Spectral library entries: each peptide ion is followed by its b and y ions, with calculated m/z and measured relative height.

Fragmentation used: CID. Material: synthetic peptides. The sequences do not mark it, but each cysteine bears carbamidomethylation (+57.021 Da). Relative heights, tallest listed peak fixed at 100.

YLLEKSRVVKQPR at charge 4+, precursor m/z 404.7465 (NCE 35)
m/z=136.5895; relInt=5; assignment=y2++
m/z=175.1190; relInt=1; assignment=y1
m/z=242.8255; relInt=1; assignment=y6+++
m/z=272.1717; relInt=7; assignment=y2
m/z=277.1547; relInt=5; assignment=b2
m/z=363.7347; relInt=1; assignment=y6++
m/z=366.5682; relInt=3; assignment=y9+++
m/z=390.2387; relInt=5; assignment=b3
m/z=441.7852; relInt=8; assignment=y7++
m/z=447.2771; relInt=100; assignment=y11+++
m/z=448.9381; relInt=2; assignment=b11+++
m/z=485.3012; relInt=31; assignment=y8++
m/z=495.2926; relInt=1; assignment=b8++
m/z=528.3253; relInt=1; assignment=y4
m/z=549.3488; relInt=7; assignment=y9++
m/z=608.8743; relInt=5; assignment=b10++
m/z=613.8701; relInt=2; assignment=y10++

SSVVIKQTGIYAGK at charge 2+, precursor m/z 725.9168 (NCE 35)
m/z=204.1343; relInt=2; assignment=y2
m/z=274.1397; relInt=19; assignment=b3
m/z=275.1714; relInt=15; assignment=y3
m/z=355.1976; relInt=9; assignment=y7++
m/z=371.7265; relInt=1; assignment=b7++
m/z=373.2082; relInt=36; assignment=b4
m/z=419.2269; relInt=2; assignment=y8++
m/z=422.2504; relInt=2; assignment=b8++
m/z=438.2347; relInt=32; assignment=y4
m/z=450.7611; relInt=6; assignment=b9++
m/z=483.2744; relInt=10; assignment=y9++
m/z=486.2922; relInt=16; assignment=b5
m/z=507.3031; relInt=1; assignment=b10++
m/z=539.8164; relInt=10; assignment=y10++
m/z=551.3188; relInt=7; assignment=y5
m/z=589.3506; relInt=33; assignment=y11++
m/z=608.3402; relInt=30; assignment=y6
m/z=614.3872; relInt=5; assignment=b6
m/z=624.3533; relInt=2; assignment=b12++
m/z=638.8848; relInt=12; assignment=y12++
m/z=652.8641; relInt=7; assignment=b13++
m/z=682.4008; relInt=8; assignment=y13++
m/z=709.3879; relInt=45; assignment=y7
m/z=742.4457; relInt=12; assignment=b7
m/z=837.4465; relInt=65; assignment=y8
m/z=843.4935; relInt=10; assignment=b8
m/z=900.5149; relInt=4; assignment=b9
m/z=965.5414; relInt=100; assignment=y9
m/z=1013.5990; relInt=13; assignment=b10
m/z=1078.6255; relInt=63; assignment=y10
m/z=1176.6624; relInt=9; assignment=b11
m/z=1177.6940; relInt=19; assignment=y11
m/z=1247.6995; relInt=11; assignment=b12
m/z=1276.7623; relInt=2; assignment=y12
m/z=1304.7208; relInt=5; assignment=b13

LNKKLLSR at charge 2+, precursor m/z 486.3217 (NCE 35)
m/z=175.1190; relInt=11; assignment=y1
m/z=228.1343; relInt=11; assignment=b2
m/z=242.6657; relInt=6; assignment=b4++
m/z=244.6632; relInt=3; assignment=y4++
m/z=262.1510; relInt=12; assignment=y2
m/z=308.7107; relInt=2; assignment=y5++
m/z=356.2292; relInt=8; assignment=b3
m/z=372.7581; relInt=45; assignment=y6++
m/z=375.2350; relInt=24; assignment=y3
m/z=399.2658; relInt=2; assignment=b7++
m/z=429.7796; relInt=100; assignment=y7++
m/z=488.3191; relInt=2; assignment=y4
m/z=597.4083; relInt=10; assignment=b5
m/z=616.4141; relInt=89; assignment=y5
m/z=710.4923; relInt=6; assignment=b6
m/z=744.5090; relInt=27; assignment=y6
m/z=797.5244; relInt=6; assignment=b7
m/z=858.5519; relInt=4; assignment=y7

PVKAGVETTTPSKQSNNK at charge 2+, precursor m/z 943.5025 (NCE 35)
m/z=325.2234; relInt=4; assignment=b3
m/z=375.1987; relInt=4; assignment=y3
m/z=396.2605; relInt=9; assignment=b4
m/z=462.2307; relInt=10; assignment=y4
m/z=552.3504; relInt=18; assignment=b6
m/z=552.7858; relInt=9; assignment=y10++
m/z=590.2892; relInt=6; assignment=y5
m/z=648.8615; relInt=2; assignment=b13++
m/z=667.8309; relInt=1; assignment=y12++
m/z=681.3930; relInt=18; assignment=b7
m/z=718.3842; relInt=8; assignment=y6
m/z=745.8759; relInt=7; assignment=y14++
m/z=756.4069; relInt=6; assignment=b15++
m/z=781.3945; relInt=24; assignment=y15++
m/z=782.4407; relInt=17; assignment=b8
m/z=805.4163; relInt=4; assignment=y7
m/z=813.4283; relInt=14; assignment=b16++
m/z=845.4420; relInt=78; assignment=y16++
m/z=870.4498; relInt=50; assignment=b17++
m/z=883.4883; relInt=23; assignment=b9
m/z=894.9761; relInt=16; assignment=y17++
m/z=902.4690; relInt=100; assignment=y8
m/z=984.5360; relInt=51; assignment=b10
m/z=1003.5167; relInt=32; assignment=y9
m/z=1081.5887; relInt=1; assignment=b11
m/z=1104.5643; relInt=24; assignment=y10
m/z=1168.6208; relInt=5; assignment=b12
m/z=1205.6121; relInt=45; assignment=y11
m/z=1296.7158; relInt=12; assignment=b13
m/z=1334.6547; relInt=34; assignment=y12
m/z=1424.7744; relInt=5; assignment=b14
m/z=1433.7230; relInt=10; assignment=y13
m/z=1490.7445; relInt=27; assignment=y14
m/z=1511.8064; relInt=3; assignment=b15
m/z=1561.7816; relInt=24; assignment=y15
m/z=1625.8494; relInt=3; assignment=b16

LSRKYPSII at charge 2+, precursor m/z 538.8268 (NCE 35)
m/z=201.1234; relInt=3; assignment=b2
m/z=245.1860; relInt=9; assignment=y2
m/z=324.6950; relInt=2; assignment=b5++
m/z=332.2180; relInt=1; assignment=y3
m/z=357.2245; relInt=3; assignment=b3
m/z=373.2214; relInt=7; assignment=b6++
m/z=416.7374; relInt=18; assignment=b7++
m/z=429.2708; relInt=22; assignment=y4
m/z=438.7687; relInt=3; assignment=y7++
m/z=473.2794; relInt=100; assignment=b8++
m/z=482.2847; relInt=35; assignment=y8++
m/z=485.3195; relInt=10; assignment=b4
m/z=592.3341; relInt=6; assignment=y5
m/z=648.3828; relInt=31; assignment=b5
m/z=720.4291; relInt=2; assignment=y6
m/z=745.4355; relInt=8; assignment=b6
m/z=832.4676; relInt=14; assignment=b7
m/z=945.5516; relInt=4; assignment=b8
m/z=963.5622; relInt=1; assignment=y8

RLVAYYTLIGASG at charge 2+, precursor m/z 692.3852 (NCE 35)
m/z=291.1299; relInt=6; assignment=y4
m/z=369.2609; relInt=3; assignment=b3
m/z=404.2140; relInt=8; assignment=y5
m/z=440.2980; relInt=3; assignment=b4
m/z=490.7818; relInt=10; assignment=b8++
m/z=517.2980; relInt=3; assignment=y6
m/z=547.3239; relInt=30; assignment=b9++
m/z=575.8346; relInt=92; assignment=b10++
m/z=603.3613; relInt=14; assignment=b5
m/z=611.3531; relInt=100; assignment=b11++
m/z=618.3457; relInt=6; assignment=y7
m/z=654.8691; relInt=94; assignment=b12++
m/z=766.4246; relInt=10; assignment=b6
m/z=781.4091; relInt=7; assignment=y8
m/z=867.4723; relInt=8; assignment=b7
m/z=944.4724; relInt=2; assignment=y9
m/z=980.5564; relInt=27; assignment=b8
m/z=1015.5095; relInt=2; assignment=y10
m/z=1093.6405; relInt=48; assignment=b9
m/z=1150.6619; relInt=9; assignment=b10
m/z=1221.6990; relInt=9; assignment=b11

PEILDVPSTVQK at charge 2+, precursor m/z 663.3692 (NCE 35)
m/z=227.1026; relInt=31; assignment=b2
m/z=275.1714; relInt=8; assignment=y2
m/z=340.1867; relInt=45; assignment=b3
m/z=374.2398; relInt=5; assignment=y3
m/z=437.2375; relInt=2; assignment=y8++
m/z=453.2708; relInt=24; assignment=b4
m/z=475.2875; relInt=6; assignment=y4
m/z=493.7795; relInt=3; assignment=y9++
m/z=550.3215; relInt=23; assignment=y10++
m/z=562.3195; relInt=8; assignment=y5
m/z=568.2977; relInt=53; assignment=b5
m/z=614.8428; relInt=5; assignment=y11++
m/z=667.3661; relInt=3; assignment=b6
m/z=758.4407; relInt=68; assignment=y7
m/z=764.4189; relInt=6; assignment=b7
m/z=851.4509; relInt=4; assignment=b8
m/z=873.4677; relInt=100; assignment=y8
m/z=952.4986; relInt=4; assignment=b9
m/z=986.5517; relInt=74; assignment=y9
m/z=1051.5670; relInt=6; assignment=b10
m/z=1099.6357; relInt=58; assignment=y10
m/z=1179.6256; relInt=6; assignment=b11
m/z=1228.6783; relInt=4; assignment=y11

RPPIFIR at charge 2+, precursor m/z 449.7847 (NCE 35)
m/z=175.1190; relInt=33; assignment=y1
m/z=254.1611; relInt=10; assignment=b2
m/z=288.2030; relInt=3; assignment=y2
m/z=306.1868; relInt=1; assignment=b5++
m/z=323.2078; relInt=7; assignment=y5++
m/z=362.7289; relInt=4; assignment=b6++
m/z=371.7342; relInt=45; assignment=y6++
m/z=435.2714; relInt=5; assignment=y3
m/z=464.2980; relInt=11; assignment=b4
m/z=548.3555; relInt=3; assignment=y4
m/z=611.3664; relInt=29; assignment=b5
m/z=645.4083; relInt=26; assignment=y5
m/z=724.4504; relInt=43; assignment=b6
m/z=742.4610; relInt=100; assignment=y6

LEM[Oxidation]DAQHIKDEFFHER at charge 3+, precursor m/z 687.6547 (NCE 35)
m/z=243.1339; relInt=7; assignment=b2
m/z=304.1616; relInt=1; assignment=y2
m/z=368.1823; relInt=4; assignment=y5++
m/z=390.1693; relInt=4; assignment=b3
m/z=421.1791; relInt=3; assignment=b7++
m/z=432.7036; relInt=4; assignment=y6++
m/z=441.2205; relInt=12; assignment=y3
m/z=477.7211; relInt=4; assignment=b8++
m/z=490.2170; relInt=3; assignment=y7++
m/z=505.1963; relInt=6; assignment=b4
m/z=541.7686; relInt=10; assignment=b9++
m/z=554.2645; relInt=16; assignment=y8++
m/z=576.2334; relInt=7; assignment=b5
m/z=588.2889; relInt=18; assignment=y4
m/z=599.2820; relInt=15; assignment=b10++
m/z=610.8066; relInt=10; assignment=y9++
m/z=663.8033; relInt=18; assignment=b11++
m/z=679.3360; relInt=37; assignment=y10++
m/z=704.2920; relInt=1; assignment=b6
m/z=735.3573; relInt=18; assignment=y5
m/z=737.3376; relInt=9; assignment=b12++
m/z=743.3653; relInt=3; assignment=y11++
m/z=778.8839; relInt=31; assignment=y12++
m/z=810.8718; relInt=10; assignment=b13++
m/z=836.3973; relInt=35; assignment=y13++
m/z=841.3509; relInt=6; assignment=b7
m/z=864.3999; relInt=12; assignment=y6
m/z=879.4012; relInt=10; assignment=b14++
m/z=909.9150; relInt=100; assignment=y14++
m/z=943.9225; relInt=13; assignment=b15++
m/z=954.4349; relInt=12; assignment=b8
m/z=974.4363; relInt=15; assignment=y15++
m/z=979.4268; relInt=12; assignment=y7
m/z=1082.5299; relInt=3; assignment=b9
m/z=1107.5217; relInt=6; assignment=y8
m/z=1220.6058; relInt=1; assignment=y9